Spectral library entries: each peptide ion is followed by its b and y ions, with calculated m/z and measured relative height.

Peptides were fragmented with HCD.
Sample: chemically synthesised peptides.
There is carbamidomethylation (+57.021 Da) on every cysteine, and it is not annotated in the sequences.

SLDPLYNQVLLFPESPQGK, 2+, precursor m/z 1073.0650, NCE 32
742.3730   100 <y7+>
889.4414   50 <y8+>
429.2456   45 <y4+>
516.2776   34 <y5+>
1115.6095   23 <y10+>
1002.5255   22 <y9+>
1214.6780   14 <y11+>
1456.7794   12 <y13+>
1619.8428   11 <y14+>
316.1503   10 <b3+>
526.2871   8 <b5+>
689.3505   8 <b6+>
204.1343   7 <y2+>
413.2031   6 <b4+>
1030.5204   6 <b9+>
1342.7366   6 <y12+>

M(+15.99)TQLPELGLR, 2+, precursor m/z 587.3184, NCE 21
684.4039   100 <y6+>
490.2330   47 <b4+>
797.4880   26 <y7+>
925.5466   24 <y8+>
249.0903   22 <b2+>
377.1489   22 <b3+>
345.2245   7 <y3+>
458.3085   4 <y4+>
829.4124   4 <b7+>
175.1190   3 <y1+>
342.7056   3 <y6++>
463.2769   3 <y8++>
1026.5942   3 <y9+>
716.3284   2 <b6+>
999.5179   2 <b9+>

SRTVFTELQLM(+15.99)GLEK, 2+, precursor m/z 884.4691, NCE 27
712.3787   100 <y12++>
147.1128   50 <y1+>
1062.5579   50 <b9+>
1175.6418   50 <b10+>